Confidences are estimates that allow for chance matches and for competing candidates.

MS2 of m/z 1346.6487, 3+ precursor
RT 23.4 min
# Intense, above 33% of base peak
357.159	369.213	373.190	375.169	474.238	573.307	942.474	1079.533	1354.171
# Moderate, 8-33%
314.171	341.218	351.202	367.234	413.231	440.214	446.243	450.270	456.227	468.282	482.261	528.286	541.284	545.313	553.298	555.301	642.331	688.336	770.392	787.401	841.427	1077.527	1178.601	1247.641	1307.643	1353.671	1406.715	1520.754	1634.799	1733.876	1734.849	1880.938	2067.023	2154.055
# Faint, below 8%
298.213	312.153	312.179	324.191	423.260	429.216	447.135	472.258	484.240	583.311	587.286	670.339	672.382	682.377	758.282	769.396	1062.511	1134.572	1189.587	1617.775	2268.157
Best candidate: VTC(pam)VVVDVSEDDPDVQISWFVNNVEVHTAQTQTHR - 0.70
Observed mass: 4036.924 Da
Fragment ions: 474.238: b4, 375.169: b3, 357.159: b3-H2O, 1079.533: y9, 1354.171: y23²⁺ iso1, 942.474: y8, 373.190: internal C(pam)VV, 573.307: b5, 841.427: y7, 1307.643: y11, 1178.601: y10, 341.218: internal VQI, 1353.671: y23²⁺, 1634.799: y14, 642.331: y5, 770.392: y6, 440.214: internal PDVQ, 1733.876: y15, 456.227: b4-H2O, 555.301: b5-H2O, 314.171: internal VVD, 1880.938: y16, 2154.055: y18, 446.243: a4, 787.401: b7, 1520.754: y13, 545.313: a5, 1077.527: y18²⁺, 1247.641: y21²⁺, 1406.715: y12, 553.298: internal PDVQI, 541.284: y4, 2067.023: y17, 472.258: internal C(pam)VVV, 1062.511: y9-NH3, 312.179: y2, 769.396: b7-H2O, 1617.775: y14-NH3, 447.135: internal SEDD, 312.153: internal PDV, 1189.587: y20-NH3²⁺, 298.213: internal VVV

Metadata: The peptides result from digestion with trypsin. Instrument: Q Exactive (fragmentation by HCD).